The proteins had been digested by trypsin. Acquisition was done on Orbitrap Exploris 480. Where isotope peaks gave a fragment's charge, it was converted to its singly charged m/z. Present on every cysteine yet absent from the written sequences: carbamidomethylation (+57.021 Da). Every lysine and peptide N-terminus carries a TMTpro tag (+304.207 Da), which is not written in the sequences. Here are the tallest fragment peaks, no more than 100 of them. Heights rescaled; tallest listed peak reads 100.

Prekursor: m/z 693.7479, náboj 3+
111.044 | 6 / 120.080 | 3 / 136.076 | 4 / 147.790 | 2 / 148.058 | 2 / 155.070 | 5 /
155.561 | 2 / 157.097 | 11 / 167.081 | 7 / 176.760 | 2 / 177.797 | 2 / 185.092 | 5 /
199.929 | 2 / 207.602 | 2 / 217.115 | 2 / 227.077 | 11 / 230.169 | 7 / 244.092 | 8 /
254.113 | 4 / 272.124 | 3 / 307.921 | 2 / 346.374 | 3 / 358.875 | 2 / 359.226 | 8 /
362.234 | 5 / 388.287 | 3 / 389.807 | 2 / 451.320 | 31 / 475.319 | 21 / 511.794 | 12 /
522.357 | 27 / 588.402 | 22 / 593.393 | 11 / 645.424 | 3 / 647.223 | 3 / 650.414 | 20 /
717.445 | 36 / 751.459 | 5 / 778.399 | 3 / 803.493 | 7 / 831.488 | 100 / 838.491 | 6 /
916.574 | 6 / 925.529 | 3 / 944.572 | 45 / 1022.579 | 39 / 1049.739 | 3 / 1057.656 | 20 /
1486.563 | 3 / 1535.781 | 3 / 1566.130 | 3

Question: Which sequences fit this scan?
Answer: {"GILENIIPSSTGAAK": "99%"}

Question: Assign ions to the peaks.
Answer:
* 831.49 = b5
* 944.57 = b6
* 1022.58 = y8
* 717.45 = b4
* 451.32 = y1
* 522.36 = y2
* 588.40 = b3
* 475.32 = b2
* 1057.66 = b7
* 650.41 = y4
* 511.79 = y8²⁺
* 593.39 = y3
* 157.10 = internal-PS-CO
* 244.09 = internal-EN
* 167.08 = internal-PS-H2O
* 803.49 = a5
* 916.57 = a6
* 838.49 = y6
* 185.09 = internal-PS
* 751.46 = y5
* 362.23 = b1
* 254.11 = internal-PSS-H2O
* 272.12 = internal-PSS
* 925.53 = y7

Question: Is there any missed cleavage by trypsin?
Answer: None present.

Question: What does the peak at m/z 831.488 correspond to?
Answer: Peak m/z 831.488 -> b5: the first 5 residues (GILEN), charge 1+.

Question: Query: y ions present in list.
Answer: y1, y2, y3, y4, y5, y6, y7 and y8.